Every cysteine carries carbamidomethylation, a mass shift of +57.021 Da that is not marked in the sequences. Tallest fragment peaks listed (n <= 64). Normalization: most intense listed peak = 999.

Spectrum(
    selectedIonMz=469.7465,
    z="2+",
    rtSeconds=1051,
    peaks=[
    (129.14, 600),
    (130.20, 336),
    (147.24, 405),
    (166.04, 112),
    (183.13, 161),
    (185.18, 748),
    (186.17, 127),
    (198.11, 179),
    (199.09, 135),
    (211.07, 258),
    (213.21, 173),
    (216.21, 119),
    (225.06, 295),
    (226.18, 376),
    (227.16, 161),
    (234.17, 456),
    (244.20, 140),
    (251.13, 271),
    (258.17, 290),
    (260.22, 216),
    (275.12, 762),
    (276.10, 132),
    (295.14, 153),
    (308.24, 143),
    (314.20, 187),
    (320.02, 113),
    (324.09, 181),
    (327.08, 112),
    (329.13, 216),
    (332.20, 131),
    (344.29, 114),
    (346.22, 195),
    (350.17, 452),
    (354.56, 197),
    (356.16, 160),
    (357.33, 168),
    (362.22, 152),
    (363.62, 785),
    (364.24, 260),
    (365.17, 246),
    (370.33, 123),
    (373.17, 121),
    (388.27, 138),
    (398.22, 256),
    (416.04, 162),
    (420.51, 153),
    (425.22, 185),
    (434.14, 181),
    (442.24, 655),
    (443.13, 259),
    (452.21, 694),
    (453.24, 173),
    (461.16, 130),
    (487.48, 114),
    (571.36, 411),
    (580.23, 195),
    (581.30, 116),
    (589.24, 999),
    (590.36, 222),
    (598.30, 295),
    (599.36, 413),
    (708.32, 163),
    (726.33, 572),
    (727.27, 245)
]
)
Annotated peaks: 147.24 (y1 +K), 234.17 (y2 +S), 365.17 (y3 +M), 452.21 (y4 +S), 589.24 (y5 +H), 295.14 (y5++), 726.33 (y6 +H), 363.62 (y6++), 213.21 (b2 +VI), 350.17 (b3 +H), 129.14 (y1-H2O), 708.32 (y6-H2O), 332.20 (b3-H2O), 185.18 (a2), 453.24 (y4 13C), 590.36 (y5 13C), 727.27 (y6 13C)
Candidates, best first: {"VIHHSMSK": "very strong, 99%"}
PTMs: none; Elemental formula: C40H67N13O11S; Theoretical neutral mass: 937.4804 Da; Mass error: -2.0 ppm; Intensity explained: 41%; Backbone bonds with an ion: 6 of 7; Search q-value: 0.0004; Source protein: ATP-dependent DNA helicase Q1 (RECQL, P46063); Position in protein: 386-393; Specificity: one end was not made by the enzyme

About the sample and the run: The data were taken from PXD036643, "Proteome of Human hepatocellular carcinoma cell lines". Organism of origin: Homo sapiens. Sample conditions: run type: fraction series; strain: HCCLM3; material: cultured cells; health: hepatocellular carcinoma; medium: DMEM with 10% fetal bovine serum; extract: whole-cell lysate tryptic peptides, high-pH reversed-phase fractionated; fraction: 5. Proteins were cut into peptides with trypsin. Acquired on Q Exactive HF with HCD. The fragment scans are low resolution (about ±0.5 m/z).